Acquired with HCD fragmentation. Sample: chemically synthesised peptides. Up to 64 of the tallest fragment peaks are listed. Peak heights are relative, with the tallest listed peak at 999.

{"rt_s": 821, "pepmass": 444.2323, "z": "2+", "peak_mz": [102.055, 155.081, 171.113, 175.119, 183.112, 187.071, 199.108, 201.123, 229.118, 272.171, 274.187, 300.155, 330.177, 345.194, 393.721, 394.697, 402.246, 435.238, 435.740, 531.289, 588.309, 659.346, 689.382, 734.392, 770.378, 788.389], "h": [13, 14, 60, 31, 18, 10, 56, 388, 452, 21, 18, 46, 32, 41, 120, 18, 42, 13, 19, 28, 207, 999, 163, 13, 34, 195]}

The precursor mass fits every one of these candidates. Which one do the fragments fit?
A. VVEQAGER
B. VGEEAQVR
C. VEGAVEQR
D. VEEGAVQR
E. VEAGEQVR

Candidate E: VEAGEQVR. Matched b and y ions: 3 for A, 5 for B, 7 for C, 7 for D and 11 for E.

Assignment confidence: 99%
Peaks accounted for:
* 659.346 = y6
* 229.118 = b2
* 201.123 = a2
* 588.309 = y5
* 788.389 = y7
* 300.155 = b3
* 402.246 = y3
* 770.378 = y7-H2O
* 330.177 = y6^2
* 175.119 = y1
* 531.289 = y4
* 274.187 = y2
* 394.697 = y7^2
* 102.055 = immonium E
* 187.071 = internal-GE